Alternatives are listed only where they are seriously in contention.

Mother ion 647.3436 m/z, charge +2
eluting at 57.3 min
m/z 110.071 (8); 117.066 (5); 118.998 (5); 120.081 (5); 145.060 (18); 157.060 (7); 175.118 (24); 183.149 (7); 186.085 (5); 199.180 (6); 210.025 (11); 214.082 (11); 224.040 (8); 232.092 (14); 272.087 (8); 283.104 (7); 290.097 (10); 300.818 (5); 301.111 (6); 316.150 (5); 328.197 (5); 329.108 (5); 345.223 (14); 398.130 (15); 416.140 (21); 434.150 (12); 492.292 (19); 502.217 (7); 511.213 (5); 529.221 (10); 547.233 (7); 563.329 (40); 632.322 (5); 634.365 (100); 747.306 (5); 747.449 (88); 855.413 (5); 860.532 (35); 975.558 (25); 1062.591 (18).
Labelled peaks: y1 = 175.118, y3 = 345.223, y4 = 492.292, y5 = 563.329, y6 = 634.365, y7 = 747.449, y8 = 860.532, y9 = 975.558, y10 = 1062.591, b2 = 145.060, b3 = 232.092, b5 = 434.150, b6 = 547.233, y3-NH3 = 328.197, b3-H2O = 214.082, b4-H2O = 301.111, b5-H2O = 416.140, b6-H2O = 529.221, a2 = 117.066, internal SSD-H2O = 272.087, internal SSD = 290.097, internal SDL = 316.150, imm. F = 120.081
Possible identities: {"SGSSDLLAAFGIR": 0.99}
Modifications: none
Monoisotopic mass: 1292.6725 Da
Error: +0.1 ppm
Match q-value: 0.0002
Observed mass: 1292.673 Da
Residues whose order the peaks leave open: S1-G2, G11-I12

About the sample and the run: Proteolytic enzyme: trypsin. The data come from Q Exactive HF.